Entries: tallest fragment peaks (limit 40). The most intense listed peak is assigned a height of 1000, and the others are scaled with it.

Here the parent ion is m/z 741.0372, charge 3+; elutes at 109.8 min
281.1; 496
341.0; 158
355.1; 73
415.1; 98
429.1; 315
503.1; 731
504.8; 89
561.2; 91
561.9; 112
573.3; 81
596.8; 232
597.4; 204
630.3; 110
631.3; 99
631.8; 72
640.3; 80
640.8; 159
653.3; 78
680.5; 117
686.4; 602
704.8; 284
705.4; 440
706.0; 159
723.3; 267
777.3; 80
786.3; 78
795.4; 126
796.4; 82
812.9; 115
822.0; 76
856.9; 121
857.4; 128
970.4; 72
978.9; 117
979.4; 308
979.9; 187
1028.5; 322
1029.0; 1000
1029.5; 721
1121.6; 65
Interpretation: (tmtpro)-EFAAGEVLASFGSAADEVF (0.60)
Peak identities: 1029.0 (b18++), 1029.5 (y10), 979.4 (b17++), 704.8 (b11-H2O++), 723.3 (b4), 596.8 (b9++), 640.8 (b10++), 857.4 (b15++), 795.4 (y8), 504.8 (b7++), 796.4 (y8 M+1), 777.3 (y8-H2O or b13-H2O++), 786.3 (b13++), 1121.6 (b8)

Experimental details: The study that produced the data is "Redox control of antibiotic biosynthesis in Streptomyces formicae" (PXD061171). The biological material was derived from Streptomyces formicae. Recorded for this sample: material: whole-cell biomass; medium: SFM agar; time: 5 days growth. The digest was prepared with trypsin. The peptide ions were fragmented by CID; the mass spectrometer was Orbitrap Eclipse. Fragment tolerance: 0.5 m/z.